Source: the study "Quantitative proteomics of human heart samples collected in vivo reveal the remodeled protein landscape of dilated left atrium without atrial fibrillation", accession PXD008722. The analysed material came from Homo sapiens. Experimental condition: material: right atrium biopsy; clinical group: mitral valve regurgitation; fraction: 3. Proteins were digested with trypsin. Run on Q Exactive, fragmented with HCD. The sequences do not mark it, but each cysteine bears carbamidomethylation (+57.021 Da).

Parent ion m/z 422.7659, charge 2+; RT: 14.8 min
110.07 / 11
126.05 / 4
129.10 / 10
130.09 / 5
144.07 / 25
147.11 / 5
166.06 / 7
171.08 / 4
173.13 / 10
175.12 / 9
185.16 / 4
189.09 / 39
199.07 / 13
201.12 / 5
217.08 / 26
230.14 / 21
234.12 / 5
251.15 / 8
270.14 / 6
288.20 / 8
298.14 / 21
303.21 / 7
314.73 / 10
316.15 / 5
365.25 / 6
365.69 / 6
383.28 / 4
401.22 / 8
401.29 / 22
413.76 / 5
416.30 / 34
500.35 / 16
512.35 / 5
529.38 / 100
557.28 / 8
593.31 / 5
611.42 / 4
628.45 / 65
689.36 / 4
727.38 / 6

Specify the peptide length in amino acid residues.
Its length is 7 residues.

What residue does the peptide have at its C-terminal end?
K (lysine).

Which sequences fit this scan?
DTVLLRK
Match confidence: 0.99

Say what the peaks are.
y1 at 147.11; y2 at 303.21; y3 at 416.30; y4 at 529.38; y5 at 628.45; y5^2+ at 314.73; y6^2+ at 365.25; b2 at 217.08; b3 at 316.15; y1-H2O at 129.10; y1-NH3 at 130.09; y4-NH3 at 512.35; y5-NH3 at 611.42; b2-H2O at 199.07; b3-H2O at 298.14; a2 at 189.09; prec-H2O^2+ at 413.76; int. TV-CO at 173.13; int. TV at 201.12; int. LLR at 383.28